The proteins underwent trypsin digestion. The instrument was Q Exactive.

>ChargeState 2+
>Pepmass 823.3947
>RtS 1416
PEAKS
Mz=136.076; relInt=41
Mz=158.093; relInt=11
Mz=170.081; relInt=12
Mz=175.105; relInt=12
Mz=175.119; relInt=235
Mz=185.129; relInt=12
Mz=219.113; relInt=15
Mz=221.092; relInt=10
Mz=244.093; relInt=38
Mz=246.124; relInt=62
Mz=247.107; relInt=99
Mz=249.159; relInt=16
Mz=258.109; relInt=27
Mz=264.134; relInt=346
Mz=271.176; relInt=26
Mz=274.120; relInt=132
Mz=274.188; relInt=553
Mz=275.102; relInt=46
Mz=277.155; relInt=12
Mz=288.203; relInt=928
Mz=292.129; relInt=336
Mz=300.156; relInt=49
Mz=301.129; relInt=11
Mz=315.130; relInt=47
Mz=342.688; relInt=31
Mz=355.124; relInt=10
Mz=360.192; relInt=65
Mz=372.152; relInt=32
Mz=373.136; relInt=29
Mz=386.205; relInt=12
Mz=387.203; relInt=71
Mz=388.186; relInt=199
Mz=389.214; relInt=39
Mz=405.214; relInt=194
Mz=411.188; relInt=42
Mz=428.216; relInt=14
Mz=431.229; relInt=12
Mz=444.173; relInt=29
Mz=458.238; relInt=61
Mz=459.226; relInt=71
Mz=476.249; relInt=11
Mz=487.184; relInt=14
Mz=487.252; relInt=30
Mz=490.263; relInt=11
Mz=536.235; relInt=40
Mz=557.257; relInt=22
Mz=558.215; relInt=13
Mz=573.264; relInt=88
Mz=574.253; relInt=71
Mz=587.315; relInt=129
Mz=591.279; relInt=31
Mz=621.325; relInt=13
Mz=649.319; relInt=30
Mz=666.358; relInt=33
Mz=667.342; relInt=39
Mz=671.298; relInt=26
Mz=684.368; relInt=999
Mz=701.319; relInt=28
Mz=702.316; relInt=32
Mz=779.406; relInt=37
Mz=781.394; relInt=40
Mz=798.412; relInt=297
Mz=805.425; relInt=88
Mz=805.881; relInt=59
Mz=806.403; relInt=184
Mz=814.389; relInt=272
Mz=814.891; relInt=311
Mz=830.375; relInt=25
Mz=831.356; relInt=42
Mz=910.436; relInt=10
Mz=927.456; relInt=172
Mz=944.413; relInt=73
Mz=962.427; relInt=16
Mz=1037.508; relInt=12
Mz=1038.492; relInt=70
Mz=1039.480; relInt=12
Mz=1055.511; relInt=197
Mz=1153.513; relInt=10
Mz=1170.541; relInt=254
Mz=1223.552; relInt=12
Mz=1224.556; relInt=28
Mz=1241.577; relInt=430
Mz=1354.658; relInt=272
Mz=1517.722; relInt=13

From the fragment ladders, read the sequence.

Given a precursor m/z of 823.3947 and a charge of 2+, the neutral mass equals 1644.775 Da.

y-ion ladder, read starting at the C-terminus, from H2O plus a proton (19.018):
y1 175.119: +156.101 = R
y2 274.188: +99.069 = V
y3 389.214: +115.026 = D
y4 490.263: +101.049 = T
y5 587.315: +97.052 = P
y6 684.368: +97.053 = P
y7 798.412: +114.044 = N
y8 927.456: +129.044 = E
y9 1055.511: +128.055 = Q
y10 1170.541: +115.030 = D
y11 1241.577: +71.036 = A
y12 1354.658: +113.081 = L/I
y13 1517.722: +163.064 = Y
The last y ion falls 128.06 short of MH+, which corresponds to Q

The b series is read from the N-terminus and starts from a proton (1.007):
b2 292.129: +291.122 = possibly Q + Y
b3 405.214: +113.085 = L/I
b4 476.249: +71.035 = A
b5 591.279: +115.030 = D
b ion 962.427: +371.148 = unidentified residues

The matched sequence, QYIADQENPPTDVR, has a theoretical mass of 1644.774 Da. Note that the steps do not separate L from I.

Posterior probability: 99%
Fragment ions:
- 684.368: y6
- 274.188: y2
- 1241.577: y11
- 264.134: a2
- 292.129: b2
- 814.891: parent-18^2+ M+1
- 798.412: y7
- 814.389: parent-18^2+
- 1354.658: y12
- 1170.541: y10
- 175.119: y1
- 388.186: b3-17
- 1055.511: y9
- 405.214: b3
- 927.456: y8
- 274.120: b2-18
- 587.315: y5
- 573.264: b5-18
- 944.413: b8-18
- 459.226: b4-17
- 574.253: b5-17
- 387.203: b3-18
- 1038.492: y9-17
- 458.238: b4-18
- 300.156: int IAD
- 315.130: int ADQ
- 275.102: b2-17
- 831.356: b7-17
- 411.188: int PPTD
- 136.076: imm Y
- 667.342: y6-17
- 389.214: y3
- 244.093: int DQ
- 666.358: y6-18
- 372.152: int QEN
- 702.316: b6-17
- 591.279: b5
- 373.136: int DQE
- 444.173: int ADQE
- 701.319: b6-18
- 1224.556: y11-17
- 258.109: int QE
- 830.375: b7-18
- 249.159: int YI-28
- 962.427: b8
- 487.184: int DQEN
- 428.216: int IADQ
- 1517.722: y13
- 1039.480: y9-17 M+1
- 185.129: int IA
- 277.155: int YI
- 1037.508: y9-18
- 158.093: y1-17
- 476.249: b4
- 490.263: y4
- 355.124: int DQE-18
- 1153.513: y10-17